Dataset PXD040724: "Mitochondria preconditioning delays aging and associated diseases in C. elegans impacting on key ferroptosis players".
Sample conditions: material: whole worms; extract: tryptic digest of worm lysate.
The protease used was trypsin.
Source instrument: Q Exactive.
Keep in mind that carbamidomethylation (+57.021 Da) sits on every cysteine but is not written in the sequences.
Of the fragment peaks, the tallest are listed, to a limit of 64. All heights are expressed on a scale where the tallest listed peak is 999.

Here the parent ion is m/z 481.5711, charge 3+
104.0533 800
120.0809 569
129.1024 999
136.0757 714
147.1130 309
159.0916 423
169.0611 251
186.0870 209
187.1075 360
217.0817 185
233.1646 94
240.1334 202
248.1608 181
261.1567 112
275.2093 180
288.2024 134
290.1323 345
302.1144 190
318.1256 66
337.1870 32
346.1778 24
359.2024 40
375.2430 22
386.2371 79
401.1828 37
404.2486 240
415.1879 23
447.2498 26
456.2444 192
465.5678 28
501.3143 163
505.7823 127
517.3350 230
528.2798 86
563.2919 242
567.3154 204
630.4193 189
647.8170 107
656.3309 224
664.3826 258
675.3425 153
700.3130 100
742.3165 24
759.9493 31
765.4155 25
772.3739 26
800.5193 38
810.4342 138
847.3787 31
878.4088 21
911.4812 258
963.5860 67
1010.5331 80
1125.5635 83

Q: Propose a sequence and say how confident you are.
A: MWDVTDKYGVTK 99%

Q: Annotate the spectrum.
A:
mz,ion
104.0533,imm(M)
129.1024,y_1-18
136.0757,imm(Y)
147.1130,y_1
159.0916,imm(W)
217.0817,TD internal
248.1608,y_2
290.1323,a_2
302.1144,WD internal
318.1256,b_2
386.2371,y_4-18
401.1828,WDV internal
404.2486,y_4
456.2444,y_8^2
505.7823,y_9^2
563.2919,y_10^2
567.3154,y_5
647.8170,y_11-17^2
656.3309,y_11^2
810.4342,y_7
911.4812,y_8
1010.5331,y_9
1125.5635,y_10

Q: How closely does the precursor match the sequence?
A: The m/z calculates to 481.5710, so the error is +0.2 ppm.

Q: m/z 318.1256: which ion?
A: At m/z 318.1256: b_2, corresponding to the first 2 residues (MW), charge 1+.

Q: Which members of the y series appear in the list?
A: y1, y2, y4, y5, y7, y8, y9, y10 and y11.

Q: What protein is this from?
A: Acetyl-coenzyme A synthetase (acs-19, Q18496), residues 373 to 384.